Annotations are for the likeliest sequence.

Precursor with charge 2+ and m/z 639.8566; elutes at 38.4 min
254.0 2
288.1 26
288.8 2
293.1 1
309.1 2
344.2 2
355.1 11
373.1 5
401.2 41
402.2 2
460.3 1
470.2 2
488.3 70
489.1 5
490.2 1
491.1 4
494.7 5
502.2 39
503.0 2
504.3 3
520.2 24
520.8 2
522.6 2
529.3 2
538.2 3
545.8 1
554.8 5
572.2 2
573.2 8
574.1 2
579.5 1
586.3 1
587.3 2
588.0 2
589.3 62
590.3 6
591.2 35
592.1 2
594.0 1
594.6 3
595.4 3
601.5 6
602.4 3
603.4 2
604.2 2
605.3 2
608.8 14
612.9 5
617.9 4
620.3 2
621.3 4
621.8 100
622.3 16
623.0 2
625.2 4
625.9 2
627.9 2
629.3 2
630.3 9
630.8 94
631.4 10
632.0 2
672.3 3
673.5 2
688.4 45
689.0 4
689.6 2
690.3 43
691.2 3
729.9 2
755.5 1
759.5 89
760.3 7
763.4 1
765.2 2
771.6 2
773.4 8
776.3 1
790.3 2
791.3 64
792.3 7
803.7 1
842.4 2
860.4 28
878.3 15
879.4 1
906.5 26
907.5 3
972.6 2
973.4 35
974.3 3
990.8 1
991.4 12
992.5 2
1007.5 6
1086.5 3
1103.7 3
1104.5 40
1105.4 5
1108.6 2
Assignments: 288.1 [y2+]; 401.2 [y3+]; 402.2 [y3+ isotope]; 488.3 [y4+]; 630.8 [p-H2O++]; 773.4 [b6-H2O+]; 791.3 [b6+]; 792.3 [b6+ isotope]; 860.4 [b7-H2O+]; 878.3 [b7+]; 879.4 [b7+ isotope]; 973.4 [b8-H2O+]; 974.3 [b8-H2O+ isotope]; 991.4 [b8+]; 992.5 [b8+ isotope]; 1086.5 [b9-H2O+]; 1104.5 [b9+]; 1105.4 [b9+ isotope]
Candidate: LKEEYQSLIR, probability 45%; FPAGPPSHSLLR, probability 10%; something unlisted, probability 45%
More than one peptide fits the precursor and some of the fragments.

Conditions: Species of origin: Homo sapiens. Protease used: trypsin. The mass spectrometer used for acquisition was LTQ Orbitrap Velos. The fragment scans are low resolution (about ±0.5 m/z).